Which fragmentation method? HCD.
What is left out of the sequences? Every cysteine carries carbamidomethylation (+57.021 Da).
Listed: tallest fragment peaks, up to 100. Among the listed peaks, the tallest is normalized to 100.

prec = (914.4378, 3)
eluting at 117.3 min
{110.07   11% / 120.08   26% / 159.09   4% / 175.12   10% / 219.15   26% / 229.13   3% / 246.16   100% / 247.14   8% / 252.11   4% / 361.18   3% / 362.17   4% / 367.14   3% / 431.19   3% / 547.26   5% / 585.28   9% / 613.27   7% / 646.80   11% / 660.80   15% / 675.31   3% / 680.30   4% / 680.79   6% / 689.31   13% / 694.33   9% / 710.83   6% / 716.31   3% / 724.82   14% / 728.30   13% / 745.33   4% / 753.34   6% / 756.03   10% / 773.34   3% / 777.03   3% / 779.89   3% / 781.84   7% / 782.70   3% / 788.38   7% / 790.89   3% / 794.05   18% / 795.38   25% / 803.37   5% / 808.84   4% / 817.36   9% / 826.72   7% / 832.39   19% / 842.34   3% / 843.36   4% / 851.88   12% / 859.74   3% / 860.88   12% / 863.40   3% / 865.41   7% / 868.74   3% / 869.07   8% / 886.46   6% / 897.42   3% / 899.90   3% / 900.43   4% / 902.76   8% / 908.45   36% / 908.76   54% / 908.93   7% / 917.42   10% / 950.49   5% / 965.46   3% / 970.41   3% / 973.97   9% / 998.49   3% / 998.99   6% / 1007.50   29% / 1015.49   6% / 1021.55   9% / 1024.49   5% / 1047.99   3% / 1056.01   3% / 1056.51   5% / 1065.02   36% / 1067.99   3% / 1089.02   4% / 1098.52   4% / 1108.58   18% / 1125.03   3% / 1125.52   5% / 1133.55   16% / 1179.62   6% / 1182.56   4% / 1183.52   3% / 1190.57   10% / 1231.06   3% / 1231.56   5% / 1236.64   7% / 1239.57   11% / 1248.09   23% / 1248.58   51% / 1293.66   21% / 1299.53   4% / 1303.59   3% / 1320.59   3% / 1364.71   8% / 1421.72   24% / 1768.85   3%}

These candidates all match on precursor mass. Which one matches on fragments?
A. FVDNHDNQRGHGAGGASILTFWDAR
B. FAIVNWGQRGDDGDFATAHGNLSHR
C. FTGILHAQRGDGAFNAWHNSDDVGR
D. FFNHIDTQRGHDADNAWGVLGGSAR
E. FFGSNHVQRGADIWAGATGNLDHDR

The answer is A, FVDNHDNQRGHGAGGASILTFWDAR. Matching b and y ions: 40 for A, 1 for B, 2 for C, 4 for D and 2 for E.

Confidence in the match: confident
Fragment ions:
175.12  y1
246.16  y2
361.18  y3
547.26  y4
694.33  y5
795.38  y6
1021.55  y8
1108.58  y9
1179.62  y10
1236.64  y11
1293.66  y12
1364.71  y13
1421.72  y14
779.89  y15^2
886.46  y17^2
950.49  y18^2
1007.50  y19^2
1065.02  y20^2
1133.55  y21^2
1190.57  y22^2
794.05  y22^3
1248.09  y23^2
832.39  y23^3
865.41  y24^3
247.14  b2
362.17  b3
613.27  b5
728.30  b6
842.34  b7
970.41  b8
1183.52  b10
1320.59  b11
660.80  b11^2
689.31  b12^2
724.82  b13^2
753.34  b14^2
781.84  b15^2
817.36  b16^2
860.88  b17^2
917.42  b18^2
973.97  b19^2
1024.49  b20^2
1248.58  b23^2
998.49  y19-18^2
998.99  y19-17^2
1056.01  y20-18^2
1056.51  y20-17^2
1125.03  y21-17^2
680.30  b12-18^2
680.79  b12-17^2
716.31  b13-17^2
773.34  b15-17^2
851.88  b17-18^2
965.46  b19-17^2
1015.49  b20-18^2
1089.02  b21-18^2
1182.56  b22-17^2
1239.57  b23-18^2
219.15  a2
585.28  a5
908.76  prec-17^3
252.11  internal-NH
367.14  internal-DNH
110.07  immonium H
120.08  immonium F
159.09  immonium W